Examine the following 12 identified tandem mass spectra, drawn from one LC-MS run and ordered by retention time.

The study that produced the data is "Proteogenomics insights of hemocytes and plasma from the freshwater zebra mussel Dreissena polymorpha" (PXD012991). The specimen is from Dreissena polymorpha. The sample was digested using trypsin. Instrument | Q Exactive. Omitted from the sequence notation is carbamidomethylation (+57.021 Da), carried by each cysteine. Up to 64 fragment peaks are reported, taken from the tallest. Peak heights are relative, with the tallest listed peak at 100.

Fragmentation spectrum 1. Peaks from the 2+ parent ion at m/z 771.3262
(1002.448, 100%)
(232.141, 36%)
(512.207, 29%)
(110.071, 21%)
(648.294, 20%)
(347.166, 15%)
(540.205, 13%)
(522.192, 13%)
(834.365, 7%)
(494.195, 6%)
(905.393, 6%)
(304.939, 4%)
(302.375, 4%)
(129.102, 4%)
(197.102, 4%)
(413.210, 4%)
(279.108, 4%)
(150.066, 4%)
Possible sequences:
- GEESHPAADVSDDGR (strong, 90%)
Chemical formula: C60H92N20O28
Calculated monoisotopic mass: 1540.6390 Da
Precursor error: -0.7 ppm
Share of listed intensity explained: 89%
Backbone bonds with an ion: 6 of 14
Source protein: Class II aldolase/adducin N-terminal domain-containing protein (DPMN_165753, A0A9D4ITJ5)
Ions assigned: immonium H at 110.071 | y2 at 232.141 | y3 at 347.166 | a5 at 512.207 | b5-H2O at 522.192 | b5 at 540.205 | y6 at 648.294 | y8 at 834.365 | y9 at 905.393 | y10 at 1002.448

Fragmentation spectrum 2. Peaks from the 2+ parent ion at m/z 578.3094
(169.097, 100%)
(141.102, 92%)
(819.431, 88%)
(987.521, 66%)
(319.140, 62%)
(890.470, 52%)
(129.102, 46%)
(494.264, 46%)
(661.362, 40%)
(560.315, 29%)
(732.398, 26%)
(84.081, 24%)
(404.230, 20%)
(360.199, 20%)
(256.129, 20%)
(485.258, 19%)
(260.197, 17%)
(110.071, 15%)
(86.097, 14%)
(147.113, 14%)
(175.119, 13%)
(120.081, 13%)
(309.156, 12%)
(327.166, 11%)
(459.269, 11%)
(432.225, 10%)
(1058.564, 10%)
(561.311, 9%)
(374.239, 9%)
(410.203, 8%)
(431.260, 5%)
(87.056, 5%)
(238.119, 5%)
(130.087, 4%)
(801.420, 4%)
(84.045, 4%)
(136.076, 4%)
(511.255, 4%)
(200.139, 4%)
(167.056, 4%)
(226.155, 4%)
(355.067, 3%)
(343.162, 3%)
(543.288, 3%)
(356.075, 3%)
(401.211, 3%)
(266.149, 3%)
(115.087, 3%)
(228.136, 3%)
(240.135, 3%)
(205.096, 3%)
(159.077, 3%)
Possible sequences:
- PAPASATTVGAGR (very strong, 99%)
Chemical formula: C48H82N16O17
Calculated monoisotopic mass: 1154.6044 Da
Precursor error: -0.1 ppm
Share of listed intensity explained: 67%
Backbone bonds with an ion: 10 of 12
Source protein: Protein transport protein Sec61 subunit beta (DPMN_067779, A0A9D4BLM1)
Ions assigned: a2 at 141.102 | int AS at 159.077 | b2 at 169.097 | y1 at 175.119 | int VGA at 228.136 | int PAS-H2O at 238.119 | int APA at 240.135 | int PAS at 256.129 | b3 at 266.149 | int APAS at 327.166 | y4 at 360.199 | y9-H2O++ at 401.211 | y5 at 459.269 | y11-H2O++ at 485.258 | y11++ at 494.264 | y6-NH3 at 543.288 | y6 at 560.315 | y7 at 661.362 | y8 at 732.398 | y9-H2O at 801.420 | y9 at 819.431 | y10 at 890.470 | y11 at 987.521 | y12 at 1058.564

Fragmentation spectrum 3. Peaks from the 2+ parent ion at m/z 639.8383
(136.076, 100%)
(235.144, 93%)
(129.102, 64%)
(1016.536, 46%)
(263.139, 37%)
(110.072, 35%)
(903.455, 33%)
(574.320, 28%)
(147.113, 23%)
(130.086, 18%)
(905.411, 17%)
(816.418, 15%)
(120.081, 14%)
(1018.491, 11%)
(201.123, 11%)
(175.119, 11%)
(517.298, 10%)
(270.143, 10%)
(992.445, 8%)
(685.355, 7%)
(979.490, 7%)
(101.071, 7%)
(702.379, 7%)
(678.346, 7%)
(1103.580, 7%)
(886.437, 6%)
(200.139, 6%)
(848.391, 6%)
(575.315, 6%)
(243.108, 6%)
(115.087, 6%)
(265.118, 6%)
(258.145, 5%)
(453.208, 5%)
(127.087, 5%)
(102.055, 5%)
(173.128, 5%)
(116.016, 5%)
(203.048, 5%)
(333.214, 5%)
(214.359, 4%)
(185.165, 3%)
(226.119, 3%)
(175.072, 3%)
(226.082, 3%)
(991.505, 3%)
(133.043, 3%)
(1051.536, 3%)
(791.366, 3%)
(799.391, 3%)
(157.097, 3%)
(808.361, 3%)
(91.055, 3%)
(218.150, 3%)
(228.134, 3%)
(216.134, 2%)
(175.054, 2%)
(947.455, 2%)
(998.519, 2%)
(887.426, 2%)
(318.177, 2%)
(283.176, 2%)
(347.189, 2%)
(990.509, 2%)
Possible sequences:
- YVLSNQGPSSVK (very strong, 99%)
Chemical formula: C56H91N15O19
Calculated monoisotopic mass: 1277.6616 Da
Precursor error: +0.4 ppm
Share of listed intensity explained: 68%
Backbone bonds with an ion: 8 of 11
Source protein: Integrin alpha-2 domain-containing protein (DPMN_194591, A0A9D3Y583)
Ions assigned: immonium Q at 101.071 | y1-H2O at 129.102 | y1-NH3 at 130.086 | immonium Y at 136.076 | y1 at 147.113 | int LS-CO at 173.128 | int SS at 175.072 | int LS at 201.123 | a2 at 235.144 | int NQ at 243.108 | b2 at 263.139 | y3 at 333.214 | y5 at 517.298 | y6 at 574.320 | y7-NH3 at 685.355 | y7 at 702.379 | y8-NH3 at 799.391 | y8 at 816.418 | y9 at 903.455 | y10-H2O at 998.519 | y10 at 1016.536

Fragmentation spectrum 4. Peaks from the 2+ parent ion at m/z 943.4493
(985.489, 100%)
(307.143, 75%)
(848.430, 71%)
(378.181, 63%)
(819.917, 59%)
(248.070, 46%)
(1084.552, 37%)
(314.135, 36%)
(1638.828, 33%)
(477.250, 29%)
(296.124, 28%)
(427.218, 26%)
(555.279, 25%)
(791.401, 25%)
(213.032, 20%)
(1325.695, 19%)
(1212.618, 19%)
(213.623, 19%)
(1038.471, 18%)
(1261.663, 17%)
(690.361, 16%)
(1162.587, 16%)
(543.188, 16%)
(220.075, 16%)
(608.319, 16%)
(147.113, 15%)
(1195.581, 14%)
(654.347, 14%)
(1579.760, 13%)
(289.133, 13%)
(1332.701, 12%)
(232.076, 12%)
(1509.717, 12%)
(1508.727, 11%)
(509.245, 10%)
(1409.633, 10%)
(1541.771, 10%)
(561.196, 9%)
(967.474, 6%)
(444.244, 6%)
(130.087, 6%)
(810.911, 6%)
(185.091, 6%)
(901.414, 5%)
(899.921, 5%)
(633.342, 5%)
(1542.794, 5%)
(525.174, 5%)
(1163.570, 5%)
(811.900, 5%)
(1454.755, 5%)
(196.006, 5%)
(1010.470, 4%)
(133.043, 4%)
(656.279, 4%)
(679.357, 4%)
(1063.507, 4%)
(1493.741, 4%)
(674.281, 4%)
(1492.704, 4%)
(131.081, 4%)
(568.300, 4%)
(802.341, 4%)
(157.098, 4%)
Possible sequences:
- SCPSELQVHGTGGVVACK (very strong, 99%)
Chemical formula: C77H128N24O27S2
Calculated monoisotopic mass: 1884.8822 Da
Precursor error: +1.0 ppm
Share of listed intensity explained: 84%
Backbone bonds with an ion: 16 of 17
Source protein: Thaumatin-like protein (DPMN_098697, A0A9D4LCL7)
Ions assigned: y1-NH3 at 130.087 | immonium C(cam) at 133.043 | y1 at 147.113 | int GV at 157.098 | int PS at 185.091 | a2 at 220.075 | int AC at 232.076 | b2 at 248.070 | y2-H2O at 289.133 | int PSE-H2O at 296.124 | y2 at 307.143 | int PSE at 314.135 | y3 at 378.181 | int PSEL at 427.218 | y4 at 477.250 | b5-H2O at 543.188 | int PSELQ at 555.279 | b5 at 561.196 | y6 at 633.342 | y13-H2O++ at 654.347 | b6-H2O at 656.279 | b6 at 674.281 | y7 at 690.361 | y8 at 791.401 | b7 at 802.341 | y16-H2O++ at 810.911 | y16++ at 819.917 | y9 at 848.430 | y17++ at 899.921 | b8 at 901.414 | y10-H2O at 967.474 | y10 at 985.489 | a9 at 1010.470 | b9 at 1038.471 | y11 at 1084.552 | y12-NH3 at 1195.581 | y12 at 1212.618 | y13 at 1325.695 | b14 at 1409.633 | y14 at 1454.755 | b15 at 1508.727 | y15 at 1541.771 | b16 at 1579.760 | y16 at 1638.828

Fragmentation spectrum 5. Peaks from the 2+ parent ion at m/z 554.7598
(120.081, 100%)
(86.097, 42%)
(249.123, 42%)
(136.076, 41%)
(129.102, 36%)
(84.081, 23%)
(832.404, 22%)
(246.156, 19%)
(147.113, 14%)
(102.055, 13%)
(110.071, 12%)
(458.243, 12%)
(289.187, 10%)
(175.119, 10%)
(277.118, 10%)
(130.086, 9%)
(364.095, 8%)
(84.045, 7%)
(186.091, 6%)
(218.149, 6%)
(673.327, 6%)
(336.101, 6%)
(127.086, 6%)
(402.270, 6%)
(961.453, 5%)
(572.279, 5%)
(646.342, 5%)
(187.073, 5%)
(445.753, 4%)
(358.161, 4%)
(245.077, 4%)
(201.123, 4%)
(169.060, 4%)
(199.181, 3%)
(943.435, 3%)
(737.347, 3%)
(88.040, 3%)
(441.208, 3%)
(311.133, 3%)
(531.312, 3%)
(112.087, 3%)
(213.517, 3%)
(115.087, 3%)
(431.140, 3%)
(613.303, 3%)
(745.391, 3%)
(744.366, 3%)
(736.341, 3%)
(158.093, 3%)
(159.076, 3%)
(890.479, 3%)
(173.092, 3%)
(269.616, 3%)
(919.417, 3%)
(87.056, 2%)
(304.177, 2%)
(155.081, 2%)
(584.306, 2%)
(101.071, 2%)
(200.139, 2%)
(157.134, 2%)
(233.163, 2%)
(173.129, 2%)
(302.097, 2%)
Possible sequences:
- FEGEDELAAK (very strong, 99%)
Chemical formula: C48H73N11O19
Calculated monoisotopic mass: 1107.5084 Da
Precursor error: -3.0 ppm
Share of listed intensity explained: 66%
Backbone bonds with an ion: 8 of 9
Source protein: Ankyrin (DPMN_032705, A0A9D4RI74)
Ions assigned: immonium E-H2O at 84.045 | immonium K-NH3 at 84.081 | immonium L/I at 86.097 | immonium D at 88.040 | immonium E at 102.055 | immonium F at 120.081 | y1-H2O at 129.102 | y1-NH3 at 130.086 | y1 at 147.113 | int EG-CO at 159.076 | int EG-H2O at 169.060 | int EG at 187.073 | y2-H2O at 200.139 | y2-NH3 at 201.123 | y2 at 218.149 | int ED at 245.077 | a2 at 249.123 | b2 at 277.118 | y3 at 289.187 | int GED at 302.097 | int DEL at 358.161 | y4 at 402.270 | int EGED at 431.140 | y5 at 531.312 | y6 at 646.342 | y8 at 832.404 | y9-H2O at 943.435 | y9 at 961.453

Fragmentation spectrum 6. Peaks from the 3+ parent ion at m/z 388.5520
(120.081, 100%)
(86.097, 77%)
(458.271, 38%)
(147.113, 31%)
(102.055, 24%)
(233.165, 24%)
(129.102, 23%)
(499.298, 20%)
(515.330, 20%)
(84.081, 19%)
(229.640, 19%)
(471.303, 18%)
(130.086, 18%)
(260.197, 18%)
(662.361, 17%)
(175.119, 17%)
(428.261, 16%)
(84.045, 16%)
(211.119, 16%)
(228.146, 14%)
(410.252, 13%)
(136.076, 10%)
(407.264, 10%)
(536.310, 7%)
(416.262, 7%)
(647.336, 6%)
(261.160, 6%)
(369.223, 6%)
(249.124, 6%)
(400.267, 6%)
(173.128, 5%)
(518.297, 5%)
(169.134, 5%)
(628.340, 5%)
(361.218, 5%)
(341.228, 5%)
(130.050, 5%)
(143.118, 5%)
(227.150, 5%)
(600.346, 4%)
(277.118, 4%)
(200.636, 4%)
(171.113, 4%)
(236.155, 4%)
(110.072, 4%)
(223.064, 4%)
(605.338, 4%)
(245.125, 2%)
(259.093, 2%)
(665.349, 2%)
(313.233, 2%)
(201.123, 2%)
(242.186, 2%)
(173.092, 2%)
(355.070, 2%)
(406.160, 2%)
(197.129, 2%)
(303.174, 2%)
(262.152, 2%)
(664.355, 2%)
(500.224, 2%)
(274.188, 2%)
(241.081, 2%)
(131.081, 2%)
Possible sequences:
- ARLSAEEFLK (very strong, 99%)
Chemical formula: C52H86N14O16
Calculated monoisotopic mass: 1162.6346 Da
Precursor error: -0.4 ppm
Share of listed intensity explained: 73%
Backbone bonds with an ion: 8 of 9
Source protein: Actin-related protein 2/3 complex subunit 4 (DPMN_120424, A0A9D4GJS2)
Ions assigned: immonium E-H2O at 84.045 | immonium K-NH3 at 84.081 | immonium L/I at 86.097 | immonium E at 102.055 | immonium F at 120.081 | y1-H2O at 129.102 | y1-NH3 at 130.086 | y1 at 147.113 | int LS-CO at 173.128 | int LS at 201.123 | b2-NH3 at 211.119 | b2 at 228.146 | int FL-CO at 233.165 | int EE-H2O at 241.081 | y2-H2O at 242.186 | int EF-CO at 249.124 | int EE at 259.093 | y2 at 260.197 | int FL at 261.160 | int EF at 277.118 | a3 at 313.233 | b3 at 341.228 | a4 at 400.267 | int EEF at 406.160 | y3 at 407.264 | b4-H2O at 410.252 | b4 at 428.261 | a5 at 471.303 | b5 at 499.298 | y4-H2O at 518.297 | y4 at 536.310 | a6 at 600.346 | b6 at 628.340 | y5-H2O at 647.336 | y5 at 665.349

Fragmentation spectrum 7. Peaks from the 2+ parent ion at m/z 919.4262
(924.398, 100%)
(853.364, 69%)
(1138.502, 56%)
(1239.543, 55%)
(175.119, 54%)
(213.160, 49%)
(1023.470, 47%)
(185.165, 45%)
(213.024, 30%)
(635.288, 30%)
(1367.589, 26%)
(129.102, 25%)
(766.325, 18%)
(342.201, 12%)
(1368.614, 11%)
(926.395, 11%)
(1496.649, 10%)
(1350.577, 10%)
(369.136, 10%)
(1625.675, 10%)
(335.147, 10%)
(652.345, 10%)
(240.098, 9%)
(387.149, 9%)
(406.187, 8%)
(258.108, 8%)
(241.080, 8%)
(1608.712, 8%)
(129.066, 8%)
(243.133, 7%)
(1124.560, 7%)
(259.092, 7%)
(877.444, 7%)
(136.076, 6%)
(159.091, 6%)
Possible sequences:
- VLEEQTDVASMTQACR (very strong, 99%)
Chemical formula: C73H124N22O29S2
Calculated monoisotopic mass: 1836.8346 Da
Precursor error: +1.8 ppm
Share of listed intensity explained: 83%
Backbone bonds with an ion: 13 of 15
Source protein: Uncharacterized protein (DPMN_181917, A0A9D4I448)
Ions assigned: y1 at 175.119 | a2 at 185.165 | b2 at 213.160 | int EQ-H2O at 240.098 | int EE-H2O at 241.080 | int LE at 243.133 | int EQ at 258.108 | int EE at 259.092 | y2 at 335.147 | b3 at 342.201 | int EEQ at 387.149 | y3 at 406.187 | y5 at 635.288 | y6 at 766.325 | y7 at 853.364 | y8 at 924.398 | y9 at 1023.470 | y10 at 1138.502 | y11 at 1239.543 | y12-NH3 at 1350.577 | y12 at 1367.589 | y13 at 1496.649 | y14 at 1625.675

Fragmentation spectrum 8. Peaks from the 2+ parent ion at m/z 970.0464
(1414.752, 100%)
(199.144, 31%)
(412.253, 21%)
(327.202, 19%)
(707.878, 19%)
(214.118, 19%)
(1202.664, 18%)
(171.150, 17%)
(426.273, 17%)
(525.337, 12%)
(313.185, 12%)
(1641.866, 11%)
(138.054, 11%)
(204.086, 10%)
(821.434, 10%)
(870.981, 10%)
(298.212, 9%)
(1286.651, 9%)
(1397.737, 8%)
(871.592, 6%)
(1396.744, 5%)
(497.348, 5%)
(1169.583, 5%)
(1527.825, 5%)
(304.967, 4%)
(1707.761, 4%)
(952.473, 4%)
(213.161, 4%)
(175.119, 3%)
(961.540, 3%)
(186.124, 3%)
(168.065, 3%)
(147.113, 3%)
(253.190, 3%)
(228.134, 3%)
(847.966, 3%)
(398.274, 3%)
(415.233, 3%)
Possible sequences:
- VVVNLPDSEDKIRVEVK (strong, 90%)
Chemical formula: C85H147N23O28
Calculated monoisotopic mass: 1938.0786 Da
Precursor error: -0.2 ppm
Share of listed intensity explained: 82%
Backbone bonds with an ion: 6 of 16
Source protein: Uncharacterized protein (DPMN_116263, A0A9D4QTE2)
Ions assigned: y1 at 147.113 | a2 at 171.150 | int VN-CO at 186.124 | b2 at 199.144 | int VN at 214.118 | int NL at 228.134 | b3 at 298.212 | int VVN at 313.185 | int VNL at 327.202 | b4 at 412.253 | int VVNL at 426.273 | b5 at 525.337 | y12++ at 707.878 | y14++ at 821.434 | y15++ at 870.981 | prec-NH3++ at 961.540 | y10 at 1202.664 | y12-H2O at 1396.744 | y12-NH3 at 1397.737 | y12 at 1414.752 | y13 at 1527.825 | y14 at 1641.866

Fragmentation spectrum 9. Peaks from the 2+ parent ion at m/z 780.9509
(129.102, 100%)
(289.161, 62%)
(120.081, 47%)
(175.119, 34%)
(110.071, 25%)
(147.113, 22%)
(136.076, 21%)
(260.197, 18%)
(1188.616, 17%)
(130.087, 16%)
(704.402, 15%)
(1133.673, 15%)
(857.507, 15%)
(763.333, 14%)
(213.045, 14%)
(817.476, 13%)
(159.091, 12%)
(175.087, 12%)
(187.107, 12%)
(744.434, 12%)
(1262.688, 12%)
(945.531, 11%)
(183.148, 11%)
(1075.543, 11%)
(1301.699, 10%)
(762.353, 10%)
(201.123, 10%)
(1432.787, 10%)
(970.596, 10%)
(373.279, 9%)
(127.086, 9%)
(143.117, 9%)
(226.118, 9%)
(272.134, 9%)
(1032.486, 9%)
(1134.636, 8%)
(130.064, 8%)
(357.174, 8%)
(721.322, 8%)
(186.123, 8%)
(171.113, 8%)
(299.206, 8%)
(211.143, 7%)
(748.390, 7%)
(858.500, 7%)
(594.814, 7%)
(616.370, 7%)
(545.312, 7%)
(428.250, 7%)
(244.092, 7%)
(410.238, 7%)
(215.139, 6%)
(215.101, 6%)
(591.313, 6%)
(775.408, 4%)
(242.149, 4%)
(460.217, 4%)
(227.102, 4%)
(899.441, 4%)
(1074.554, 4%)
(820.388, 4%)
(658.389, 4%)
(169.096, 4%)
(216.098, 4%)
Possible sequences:
- KGIEYLIQNELLK (very strong, 99%)
Chemical formula: C72H121N17O21
Calculated monoisotopic mass: 1559.8923 Da
Precursor error: -3.2 ppm
Share of listed intensity explained: 47%
Backbone bonds with an ion: 11 of 12
Source protein: Cytohesin-1 (DPMN_035267, A0A9D4RKV2)
Ions assigned: y1-H2O at 129.102 | y1-NH3 at 130.087 | immonium Y at 136.076 | y1 at 147.113 | b2-NH3 at 169.096 | b2 at 186.123 | y2 at 260.197 | b3 at 299.206 | int NEL at 357.174 | y3 at 373.279 | b4-H2O at 410.238 | b4 at 428.250 | b5 at 591.313 | b10++ at 594.814 | y5 at 616.370 | b6 at 704.402 | y6 at 744.434 | b7 at 817.476 | y7 at 857.507 | b8 at 945.531 | y8 at 970.596 | y9 at 1133.673 | b10 at 1188.616 | y10 at 1262.688 | b11 at 1301.699 | y12 at 1432.787

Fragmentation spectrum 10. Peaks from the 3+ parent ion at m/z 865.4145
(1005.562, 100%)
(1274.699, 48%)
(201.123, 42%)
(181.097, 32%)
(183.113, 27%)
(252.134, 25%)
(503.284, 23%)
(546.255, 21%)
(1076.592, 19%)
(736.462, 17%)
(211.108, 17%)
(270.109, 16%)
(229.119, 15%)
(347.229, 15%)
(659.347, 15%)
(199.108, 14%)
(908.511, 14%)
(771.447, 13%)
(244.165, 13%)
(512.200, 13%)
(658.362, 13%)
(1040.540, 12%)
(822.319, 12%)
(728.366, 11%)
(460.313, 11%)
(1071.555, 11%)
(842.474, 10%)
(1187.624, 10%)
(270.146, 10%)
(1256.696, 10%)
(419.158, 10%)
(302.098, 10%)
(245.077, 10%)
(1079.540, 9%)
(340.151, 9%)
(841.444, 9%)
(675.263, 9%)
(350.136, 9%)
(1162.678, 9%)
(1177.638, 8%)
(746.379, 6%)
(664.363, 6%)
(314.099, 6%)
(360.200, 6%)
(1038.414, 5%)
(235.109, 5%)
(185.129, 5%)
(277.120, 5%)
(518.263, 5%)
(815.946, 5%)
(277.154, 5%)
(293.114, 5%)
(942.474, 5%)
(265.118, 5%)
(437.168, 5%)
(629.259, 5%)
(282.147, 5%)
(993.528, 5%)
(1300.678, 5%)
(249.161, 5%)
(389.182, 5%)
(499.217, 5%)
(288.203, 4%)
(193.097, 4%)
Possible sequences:
- EVEDGYEFSYTPTAPGDYLISIK (strong, 90%)
Chemical formula: C119H172N24O41
Calculated monoisotopic mass: 2593.2112 Da
Precursor error: +4.0 ppm
Share of listed intensity explained: 70%
Backbone bonds with an ion: 10 of 22
Source protein: Uncharacterized protein (DPMN_118122, A0A9D4JN80)
Ions assigned: int TP-H2O at 181.097 | int TP at 199.108 | a2 at 201.123 | b2-H2O at 211.108 | b2 at 229.119 | int FS at 235.109 | int ED at 245.077 | int YL-CO at 249.161 | int PTA-H2O at 252.134 | int YT at 265.118 | int PGD at 270.109 | int PTA at 270.146 | int EF at 277.120 | int YL at 277.154 | int YE at 293.114 | int EDG at 302.098 | b3-H2O at 340.151 | y3 at 347.229 | int GYE at 350.136 | y4 at 460.313 | int FSYT at 499.217 | y9++ at 503.284 | b5-H2O at 512.200 | int PGDYL at 546.255 | b6-H2O at 675.263 | y6 at 736.462 | b7 at 822.319 | y8 at 908.511 | y17-H2O++ at 942.474 | y9 at 1005.562 | b9-H2O at 1038.414 | y10 at 1076.592 | y11 at 1177.638 | y12-H2O at 1256.696 | y12 at 1274.699

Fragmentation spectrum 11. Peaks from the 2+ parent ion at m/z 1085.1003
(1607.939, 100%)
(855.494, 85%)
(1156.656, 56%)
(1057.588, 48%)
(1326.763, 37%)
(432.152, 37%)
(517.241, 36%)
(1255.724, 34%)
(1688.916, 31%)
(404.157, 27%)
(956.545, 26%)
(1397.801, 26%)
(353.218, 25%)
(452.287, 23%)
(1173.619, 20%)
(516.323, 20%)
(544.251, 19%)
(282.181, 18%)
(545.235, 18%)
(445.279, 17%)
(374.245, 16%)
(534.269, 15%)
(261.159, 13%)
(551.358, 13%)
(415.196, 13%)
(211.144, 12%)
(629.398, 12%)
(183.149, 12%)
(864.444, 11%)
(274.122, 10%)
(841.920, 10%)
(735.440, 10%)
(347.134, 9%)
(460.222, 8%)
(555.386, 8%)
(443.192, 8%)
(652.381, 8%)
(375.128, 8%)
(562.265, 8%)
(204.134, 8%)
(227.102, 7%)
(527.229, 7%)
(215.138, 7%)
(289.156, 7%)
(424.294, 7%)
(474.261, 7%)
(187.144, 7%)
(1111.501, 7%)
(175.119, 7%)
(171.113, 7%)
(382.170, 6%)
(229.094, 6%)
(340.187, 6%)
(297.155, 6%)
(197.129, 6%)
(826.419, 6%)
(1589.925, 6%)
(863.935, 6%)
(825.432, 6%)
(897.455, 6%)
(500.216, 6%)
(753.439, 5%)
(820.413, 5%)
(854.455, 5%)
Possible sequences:
- GIGNGYPLAAVVTTPEIAAGLGK (very strong, 99%)
Chemical formula: C98H161N25O30
Calculated monoisotopic mass: 2168.1841 Da
Precursor error: +0.9 ppm
Share of listed intensity explained: 62%
Backbone bonds with an ion: 12 of 22
Source protein: Alanine--glyoxylate aminotransferase 2, mitochondrial (DPMN_170086, A0A9D4DYN0)
Ions assigned: b2 at 171.113 | int PL-CO at 183.149 | y2 at 204.134 | int PL at 211.144 | int PE at 227.102 | int GNG at 229.094 | int PLA at 282.181 | int PEI at 340.187 | int PLAA at 353.218 | b5-NH3 at 382.170 | y5 at 445.279 | int PLAAV at 452.287 | a6 at 534.269 | b6-H2O at 544.251 | b6-NH3 at 545.235 | int PLAAVV at 551.358 | b6 at 562.265 | y7 at 629.398 | b9-H2O at 825.432 | y9 at 855.494 | b10-NH3 at 897.455 | y10 at 956.545 | y11 at 1057.588 | y12 at 1156.656 | y13 at 1255.724 | y14 at 1326.763 | y15 at 1397.801 | y17-H2O at 1589.925 | y17 at 1607.939

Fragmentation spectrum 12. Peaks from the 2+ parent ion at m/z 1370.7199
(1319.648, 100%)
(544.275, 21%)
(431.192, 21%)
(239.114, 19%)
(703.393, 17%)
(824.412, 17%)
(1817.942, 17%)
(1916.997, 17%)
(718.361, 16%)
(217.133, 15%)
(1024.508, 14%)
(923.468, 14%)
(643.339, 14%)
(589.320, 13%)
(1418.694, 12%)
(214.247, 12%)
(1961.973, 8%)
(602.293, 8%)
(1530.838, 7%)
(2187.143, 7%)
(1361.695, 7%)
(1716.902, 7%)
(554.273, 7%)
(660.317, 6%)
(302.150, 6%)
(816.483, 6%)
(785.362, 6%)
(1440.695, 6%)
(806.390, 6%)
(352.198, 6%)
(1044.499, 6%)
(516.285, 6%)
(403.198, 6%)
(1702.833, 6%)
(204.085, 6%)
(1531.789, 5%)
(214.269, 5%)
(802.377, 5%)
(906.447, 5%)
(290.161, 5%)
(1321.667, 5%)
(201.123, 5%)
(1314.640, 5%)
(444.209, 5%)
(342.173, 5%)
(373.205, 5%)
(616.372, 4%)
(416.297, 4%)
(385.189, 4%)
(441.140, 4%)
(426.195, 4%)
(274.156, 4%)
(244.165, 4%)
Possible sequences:
- HTIMAGNVVTGEMVEELLLSGADIIK (very strong, 99%)
Chemical formula: C119H202N30O39S2
Calculated monoisotopic mass: 2739.4187 Da
Precursor error: +2.4 ppm
Share of listed intensity explained: 36%
Backbone bonds with an ion: 13 of 25
Ions assigned: b2 at 239.114 | int AGNV at 342.173 | b3 at 352.198 | b5 at 554.273 | y6 at 616.372 | y7 at 703.393 | b15++ at 785.362 | b8-H2O at 806.390 | y8 at 816.483 | b8 at 824.412 | b17++ at 906.447 | b9 at 923.468 | b10 at 1024.508 | prec-H2O++ at 1361.695 | b14 at 1440.695 | y14 at 1530.838 | y16 at 1716.902 | y17 at 1817.942 | y18 at 1916.997 | y21 at 2187.143